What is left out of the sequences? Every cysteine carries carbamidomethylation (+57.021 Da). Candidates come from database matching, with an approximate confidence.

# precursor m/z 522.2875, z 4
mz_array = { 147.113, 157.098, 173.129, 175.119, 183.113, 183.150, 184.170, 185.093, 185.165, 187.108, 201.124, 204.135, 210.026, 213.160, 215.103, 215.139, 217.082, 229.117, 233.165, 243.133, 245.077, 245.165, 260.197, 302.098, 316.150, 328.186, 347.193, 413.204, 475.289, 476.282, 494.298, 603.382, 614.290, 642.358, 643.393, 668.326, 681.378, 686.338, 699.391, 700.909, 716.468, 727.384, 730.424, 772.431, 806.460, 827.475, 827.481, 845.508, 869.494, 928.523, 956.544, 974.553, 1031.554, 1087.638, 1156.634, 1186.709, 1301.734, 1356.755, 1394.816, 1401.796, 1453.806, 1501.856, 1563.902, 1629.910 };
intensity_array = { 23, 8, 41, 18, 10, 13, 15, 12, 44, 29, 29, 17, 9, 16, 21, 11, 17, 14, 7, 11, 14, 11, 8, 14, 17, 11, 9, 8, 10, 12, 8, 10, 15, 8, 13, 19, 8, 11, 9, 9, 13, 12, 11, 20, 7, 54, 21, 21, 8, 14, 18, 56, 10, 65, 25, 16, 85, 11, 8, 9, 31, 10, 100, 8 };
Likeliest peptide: VLDEGATVDVIEELKKAEK, 99%
Backbone bonds with an ion: 15 of 18 | Source protein: tRNA pseudouridine synthase 4 (PUS4, P48567) | Taxon: Saccharomyces cerevisiae | Precursor neutral mass: 2085.121 Da
Assignments: {"y11": 1301.734, "y9": 1087.638, "y8": 974.553, "a2": 185.165, "y1": 147.113, "y7": 845.508, "b7-H2O": 668.326, "y8-H2O": 956.544, "int TVD": 316.150, "y10": 1186.709, "b2": 213.160, "int DEG": 302.098, "y6": 716.468, "b3": 328.186, "b7": 686.338, "y4": 475.289, "y5": 603.382, "y13": 1501.856, "y12(2+)": 700.909, "y3": 347.193, "y15": 1629.910, "y15-H2O(2+)": 806.460}

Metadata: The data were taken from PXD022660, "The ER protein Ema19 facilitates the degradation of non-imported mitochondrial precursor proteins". The study covers Chlamydomonas reinhardtii and Saccharomyces cerevisiae. Recorded for this sample: material: cell lysate; medium: full medium with 2% glucose; extract: GFP-Trap co-immunoprecipitation, on-bead tryptic digest. Proteolytic enzyme: trypsin. Mass spectrometer: Q Exactive HF. Charge deconvolution was applied to those fragments whose charge was readable.